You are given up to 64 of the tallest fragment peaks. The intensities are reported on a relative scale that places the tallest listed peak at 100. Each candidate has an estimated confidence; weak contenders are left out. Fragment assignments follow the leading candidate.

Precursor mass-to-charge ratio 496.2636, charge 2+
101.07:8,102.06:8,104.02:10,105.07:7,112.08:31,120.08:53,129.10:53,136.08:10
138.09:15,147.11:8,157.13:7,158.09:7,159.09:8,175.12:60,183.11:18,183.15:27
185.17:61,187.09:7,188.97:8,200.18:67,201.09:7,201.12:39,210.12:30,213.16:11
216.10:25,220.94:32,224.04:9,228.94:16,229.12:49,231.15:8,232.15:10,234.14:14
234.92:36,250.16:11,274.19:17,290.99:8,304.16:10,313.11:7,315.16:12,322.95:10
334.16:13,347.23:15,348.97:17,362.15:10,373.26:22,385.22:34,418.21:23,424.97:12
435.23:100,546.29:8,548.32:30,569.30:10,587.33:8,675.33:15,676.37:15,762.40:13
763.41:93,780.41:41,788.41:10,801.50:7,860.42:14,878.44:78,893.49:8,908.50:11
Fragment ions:
* 435.23 = y3
* 763.41 = y6
* 878.44 = y7
* 175.12 = y1
* 229.12 = b2
* 201.12 = a2
* 548.32 = y4
* 418.21 = y3-NH3
* 860.42 = y7-H2O
* 136.08 = immonium Y
* 101.07 = immonium Q
* 158.09 = y1-NH3
Ranking:
1. IDSQIPYR, 99%
Elemental formula: C44H70N12O14
Mass error: -0.8 ppm
Intensity explained: 35%
Backbone bonds with an ion: 5 of 7
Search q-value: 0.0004
Source protein: Uncharacterized HTH-type transcriptional regulator YcbG (ycbG, P42239)
Residues: 180-187
Organism: Bacillus subtilis
Observed mass: 990.513 Da
Residues the ladder does not order: S3-Q4, P6-Y7

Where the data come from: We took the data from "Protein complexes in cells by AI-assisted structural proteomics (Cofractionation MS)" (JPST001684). Sample source (organism): Bacillus subtilis subsp. subtilis str. 168. The proteins were cleaved with trypsin. Data acquired on Q Exactive.